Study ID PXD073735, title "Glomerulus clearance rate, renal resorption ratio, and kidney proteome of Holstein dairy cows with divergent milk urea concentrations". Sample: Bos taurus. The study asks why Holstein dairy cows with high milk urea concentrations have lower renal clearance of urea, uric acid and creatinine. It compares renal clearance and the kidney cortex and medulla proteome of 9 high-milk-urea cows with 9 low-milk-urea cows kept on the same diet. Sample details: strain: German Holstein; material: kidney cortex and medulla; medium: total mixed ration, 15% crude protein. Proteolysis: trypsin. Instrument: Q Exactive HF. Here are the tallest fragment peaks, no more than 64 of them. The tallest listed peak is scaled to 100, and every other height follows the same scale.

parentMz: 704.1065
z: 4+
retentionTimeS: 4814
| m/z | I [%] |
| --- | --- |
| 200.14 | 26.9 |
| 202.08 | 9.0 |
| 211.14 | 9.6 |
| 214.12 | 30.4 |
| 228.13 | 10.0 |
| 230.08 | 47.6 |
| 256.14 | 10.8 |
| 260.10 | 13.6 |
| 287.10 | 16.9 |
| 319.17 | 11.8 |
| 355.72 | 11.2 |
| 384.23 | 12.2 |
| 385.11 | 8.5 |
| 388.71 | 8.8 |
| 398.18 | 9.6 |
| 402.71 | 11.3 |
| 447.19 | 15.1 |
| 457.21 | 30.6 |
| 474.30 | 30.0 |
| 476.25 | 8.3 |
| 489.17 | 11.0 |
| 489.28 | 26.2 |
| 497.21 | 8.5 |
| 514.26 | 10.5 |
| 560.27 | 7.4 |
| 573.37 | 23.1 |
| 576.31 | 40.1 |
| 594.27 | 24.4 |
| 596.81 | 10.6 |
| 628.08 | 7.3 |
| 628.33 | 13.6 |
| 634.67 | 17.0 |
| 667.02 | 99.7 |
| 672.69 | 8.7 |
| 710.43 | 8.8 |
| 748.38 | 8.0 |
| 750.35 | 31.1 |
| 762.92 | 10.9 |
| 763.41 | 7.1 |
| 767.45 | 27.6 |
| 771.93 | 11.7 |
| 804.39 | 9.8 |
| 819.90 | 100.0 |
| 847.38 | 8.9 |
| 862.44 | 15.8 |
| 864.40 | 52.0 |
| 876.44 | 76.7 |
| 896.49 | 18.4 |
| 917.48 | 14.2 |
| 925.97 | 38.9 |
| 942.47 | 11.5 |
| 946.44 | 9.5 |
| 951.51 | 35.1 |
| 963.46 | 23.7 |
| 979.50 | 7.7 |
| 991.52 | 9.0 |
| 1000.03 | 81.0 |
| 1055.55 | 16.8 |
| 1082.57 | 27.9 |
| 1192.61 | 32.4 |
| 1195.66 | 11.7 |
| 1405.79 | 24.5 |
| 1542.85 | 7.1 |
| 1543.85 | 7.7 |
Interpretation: RIEDLWELHPSFDIVVNC[+71.0371]SGLGSR [99%]
Formula: C124H193N35O38S; Monoisotopic mass: 2812.3966 Da; Cleavages seen: 12 of 23; Organism: Bos taurus; Order not fixed by the main ion series: R1-D4, L5-E7, P10-D13, G20-L21, G22-R24
Ion assignments: 319.17 is y3+ +GSR, 489.28 is y5+ +GL, 576.31 is y6+ +S, 750.35 is y7+ +C[+71.0371], 864.40 is y8+ +N, 963.46 is y9+ +V, 514.26 is b4+, 942.47 is b7+ +LWE, 1055.55 is b8+ +L, 1192.61 is b9+ +H, 596.81 is b9++, 819.90 is b13++, 876.44 is b14++ +I, 925.97 is b15++ +V, 847.38 is y8-NH3+, 946.44 is y9-NH3+, 228.13 is int GLG, 447.19 is int PSFD, 560.27 is int PSFDI